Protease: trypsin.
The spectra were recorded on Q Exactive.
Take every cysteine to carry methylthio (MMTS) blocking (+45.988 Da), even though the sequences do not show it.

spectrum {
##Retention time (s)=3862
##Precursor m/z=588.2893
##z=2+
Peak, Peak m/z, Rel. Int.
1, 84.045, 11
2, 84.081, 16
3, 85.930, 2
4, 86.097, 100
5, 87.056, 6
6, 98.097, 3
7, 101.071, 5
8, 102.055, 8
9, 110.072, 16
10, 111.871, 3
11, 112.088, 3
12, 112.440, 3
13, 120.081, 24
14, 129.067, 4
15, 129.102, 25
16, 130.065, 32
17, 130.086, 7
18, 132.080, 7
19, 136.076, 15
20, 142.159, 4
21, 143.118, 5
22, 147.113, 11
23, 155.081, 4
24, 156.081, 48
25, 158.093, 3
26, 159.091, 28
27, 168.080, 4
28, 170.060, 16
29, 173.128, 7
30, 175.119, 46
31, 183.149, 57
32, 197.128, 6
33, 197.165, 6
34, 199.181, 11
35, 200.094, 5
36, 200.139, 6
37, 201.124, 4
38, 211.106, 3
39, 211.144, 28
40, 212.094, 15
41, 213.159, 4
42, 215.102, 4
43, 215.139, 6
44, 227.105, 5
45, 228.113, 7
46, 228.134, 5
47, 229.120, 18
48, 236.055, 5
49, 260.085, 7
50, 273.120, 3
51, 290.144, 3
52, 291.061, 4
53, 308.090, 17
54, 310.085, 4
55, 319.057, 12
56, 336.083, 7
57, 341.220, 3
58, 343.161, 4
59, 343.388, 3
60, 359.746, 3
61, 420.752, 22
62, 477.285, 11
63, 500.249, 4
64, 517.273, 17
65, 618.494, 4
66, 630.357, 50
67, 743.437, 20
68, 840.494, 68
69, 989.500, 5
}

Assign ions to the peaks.
175.12: y1 +R
290.14: y2 +D
517.27: y4 +NL
630.36: y5 +I
743.44: y6 +I
840.49: y7 +P
420.75: y7++
989.50: y8 +C
336.08: b2 +WC
158.09: y1-NH3
273.12: y2-NH3
500.25: y4-NH3
308.09: a2
183.15: internal PI-CO
200.14: internal IN-CO
201.12: internal LD-CO
211.14: internal PI
228.13: internal IN
229.12: internal LD
341.22: internal IIN
343.16: internal NLD
86.10: imm. L/I
87.06: imm. N
112.09: imm. R-NH3
159.09: imm. W

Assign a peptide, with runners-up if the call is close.
WCPIINLDR
Estimated probability: 99%

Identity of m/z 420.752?
The m/z 420.752 peak is y7++, meaning the last 7 residues (PIINLDR), charge 2+.

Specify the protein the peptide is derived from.
Large ribosomal subunit protein uL15 (LOC103519524, A0A1S4ENF7), residues 69 to 77 (not unique: other genes encoding it, 1).

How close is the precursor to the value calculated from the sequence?
The calculated m/z is 588.2886, so the error is +1.1 ppm.

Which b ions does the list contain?
b2.